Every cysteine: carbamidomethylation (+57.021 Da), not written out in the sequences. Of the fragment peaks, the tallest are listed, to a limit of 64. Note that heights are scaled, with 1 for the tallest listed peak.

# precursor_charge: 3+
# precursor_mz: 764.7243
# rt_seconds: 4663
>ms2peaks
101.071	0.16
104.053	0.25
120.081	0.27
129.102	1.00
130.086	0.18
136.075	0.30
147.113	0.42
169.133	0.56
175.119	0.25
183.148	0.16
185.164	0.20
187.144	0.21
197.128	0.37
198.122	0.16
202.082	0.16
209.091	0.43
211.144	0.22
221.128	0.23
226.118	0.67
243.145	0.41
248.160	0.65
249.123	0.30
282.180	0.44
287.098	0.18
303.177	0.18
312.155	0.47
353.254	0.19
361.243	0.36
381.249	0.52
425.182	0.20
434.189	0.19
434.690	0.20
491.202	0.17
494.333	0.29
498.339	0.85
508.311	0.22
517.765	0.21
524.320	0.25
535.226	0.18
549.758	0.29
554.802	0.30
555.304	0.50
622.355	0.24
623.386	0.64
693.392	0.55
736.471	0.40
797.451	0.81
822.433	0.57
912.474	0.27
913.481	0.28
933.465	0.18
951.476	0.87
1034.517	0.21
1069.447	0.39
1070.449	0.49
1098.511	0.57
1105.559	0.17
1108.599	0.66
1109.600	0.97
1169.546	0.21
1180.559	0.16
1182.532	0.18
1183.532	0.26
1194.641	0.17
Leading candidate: NKPLAVIGGGDTAM(ox)EEANFLTK (99%)
Molecular formula: C99H162N26O34S
Calculated monoisotopic mass: 2291.1467 Da
Error: +1.9 ppm
Share of listed intensity explained: 48%
Backbone bonds with an ion: 14 of 21
Residues whose order the peaks leave open: N1-K2, P3-A5, G8-T12
Fragment ions:
147.113 y1
248.160 y2
361.243 y3
508.311 y4
622.355 y5
693.392 y6
822.433 y7
951.476 y8
1098.511 y9
549.758 y9++
1169.546 y10
243.145 b2
524.320 b5
623.386 b6
736.471 b7
1194.641 b13
129.102 y1-H2O
130.086 y1-NH3
933.465 y8-H2O
1034.517 y9-CH4SO
226.118 b2-NH3
282.180 internal-PLA
287.098 internal-GGGD
381.249 internal-PLAV
494.333 internal-PLAVI
104.053 immonium M
120.081 immonium F

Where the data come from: Sampled organism(s): Marchantia polymorpha. Sample details: run type: fraction series; material: thallus with rhizoids; pooled conditions: Tak-1, Tak-2, Mpfer-1, Mpmri-1; extract: strong cation exchange fractionation; fraction: SCX fraction 7. Peptides were produced with trypsin as the protease. Precursors were fragmented using HCD; instrument: Q Exactive Plus.